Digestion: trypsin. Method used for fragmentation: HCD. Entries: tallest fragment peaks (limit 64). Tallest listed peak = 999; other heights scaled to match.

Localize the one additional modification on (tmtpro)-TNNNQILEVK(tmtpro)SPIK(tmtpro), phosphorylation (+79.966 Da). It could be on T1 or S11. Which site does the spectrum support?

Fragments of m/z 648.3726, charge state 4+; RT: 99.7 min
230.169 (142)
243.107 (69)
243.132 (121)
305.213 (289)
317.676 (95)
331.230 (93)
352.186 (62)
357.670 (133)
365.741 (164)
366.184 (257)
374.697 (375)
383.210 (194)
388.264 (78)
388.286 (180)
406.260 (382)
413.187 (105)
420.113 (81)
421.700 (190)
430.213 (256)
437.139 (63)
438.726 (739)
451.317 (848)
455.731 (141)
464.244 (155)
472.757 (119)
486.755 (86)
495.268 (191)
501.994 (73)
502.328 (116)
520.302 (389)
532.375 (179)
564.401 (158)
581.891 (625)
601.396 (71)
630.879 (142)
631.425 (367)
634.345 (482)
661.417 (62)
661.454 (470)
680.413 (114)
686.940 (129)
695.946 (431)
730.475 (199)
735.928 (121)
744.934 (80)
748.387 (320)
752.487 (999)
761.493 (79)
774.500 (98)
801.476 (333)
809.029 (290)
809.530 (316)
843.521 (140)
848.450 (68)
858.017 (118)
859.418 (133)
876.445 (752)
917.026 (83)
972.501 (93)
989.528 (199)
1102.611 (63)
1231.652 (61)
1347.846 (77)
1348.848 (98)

With the modification on S11 there is a fit to b2 at 520.302, b3 at 634.345 and b5 at 876.445; with it on T1 there is not. The site of modification is S11; the peptide is (tmtpro)-TNNNQILEVK(tmtpro)S(ph)PIK(tmtpro).

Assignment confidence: very strong
Ions assigned:
- y1, 451.317
- y2, 564.401
- y3, 661.454
- y3^2, 331.230
- y5^2, 630.879
- y6^2, 680.413
- y7^2, 744.934
- y8^2, 801.476
- y9^2, 858.017
- b1, 406.260
- b2, 520.302
- b3, 634.345
- b4, 748.387
- b5, 876.445
- b6, 989.528
- b7, 1102.611
- b8, 1231.652
- y4-98, 730.475
- y4-98^2, 365.741
- y5-98^2, 581.891
- y6-98^2, 631.425
- y7-98^2, 695.946
- y7-18^2, 735.928
- y8-98^2, 752.487
- y9-98^2, 809.029
- b5-17, 859.418
- b6-17, 972.501
- a5, 848.450
- NQ internal, 243.107
- LE internal, 243.132
- VK(tmtpro) internal, 532.375
- EVK(tmtpro) internal, 661.417
- LEVK(tmtpro) internal, 774.500
- whole tag, 305.213
- y9-98^2+i, 809.530